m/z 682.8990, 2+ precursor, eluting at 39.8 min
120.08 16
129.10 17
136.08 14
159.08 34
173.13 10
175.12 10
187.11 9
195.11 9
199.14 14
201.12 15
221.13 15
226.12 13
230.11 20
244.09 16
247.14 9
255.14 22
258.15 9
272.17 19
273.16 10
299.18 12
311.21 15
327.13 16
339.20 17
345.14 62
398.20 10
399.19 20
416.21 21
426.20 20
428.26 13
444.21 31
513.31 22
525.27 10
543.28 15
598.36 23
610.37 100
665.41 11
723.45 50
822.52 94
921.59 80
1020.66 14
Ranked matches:
1) TGADVVVIPAGIPR [99%]
Modifications: none
Precursor mass error: +0.8 ppm
Backbone bonds with an ion: 10 of 13
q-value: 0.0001
Observed mass: 1363.783 Da
Residues whose order the peaks leave open: T1-G2, A10-I12
Matched peaks: y_6 = 610.37, y_8 = 822.52, y_9 = 921.59, b_4 = 345.14, y_7 = 723.45, b_2 = 159.08, b_5 = 444.21, y_5 = 513.31, y_2-NH3 = 255.14, a_5 = 416.21, b_3 = 230.11, b_5-H2O = 426.20, y_2 = 272.17, int IPAG = 339.20, b_4-H2O = 327.13, int GAD = 244.09, b_6 = 543.28, int VV = 199.14, y_10 = 1020.66, int PAG = 226.12, b_6-H2O = 525.27, y_1 = 175.12

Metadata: Recorded for this sample: organism: Alternaria alternata; material: resting conidia. The peptides come from proteins digested with trypsin. Data were collected on Q Exactive.